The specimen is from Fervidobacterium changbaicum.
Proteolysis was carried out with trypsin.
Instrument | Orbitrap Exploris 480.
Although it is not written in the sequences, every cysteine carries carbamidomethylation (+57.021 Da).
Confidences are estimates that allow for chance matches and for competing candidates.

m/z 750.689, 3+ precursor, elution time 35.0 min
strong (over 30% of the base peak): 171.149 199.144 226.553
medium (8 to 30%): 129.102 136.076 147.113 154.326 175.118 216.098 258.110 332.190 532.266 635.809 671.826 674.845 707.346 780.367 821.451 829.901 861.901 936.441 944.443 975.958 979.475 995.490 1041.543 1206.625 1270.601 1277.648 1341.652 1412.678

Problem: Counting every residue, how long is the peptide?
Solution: The peptide is 21 residues long.

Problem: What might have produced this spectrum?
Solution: VVTNNYM[Oxidation]AAGGDGYTM[Oxidation]LKGQK 0.99

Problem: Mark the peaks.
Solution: 129.102 (y1-H2O), 136.076 (Y immonium), 147.113 (y1), 171.149 (a2), 199.144 (b2), 216.098 (int. TN), 332.190 (y3), 635.809 (y12²⁺), 780.367 (y15²⁺), 821.451 (y7), 829.901 (y16-CH4SO²⁺), 861.901 (y16²⁺), 1041.543 (y9), 1270.601 (y12), 1277.648 (y13-CH4SO), 1341.652 (y13), 1412.678 (y14)

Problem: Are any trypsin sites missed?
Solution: The chain stayed uncut after K18, which makes 1.

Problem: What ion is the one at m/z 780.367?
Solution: m/z 780.367 is assigned as y15²⁺, that is, the last 15 residues (MAAGGDGYTMLKGQK), charge 2+.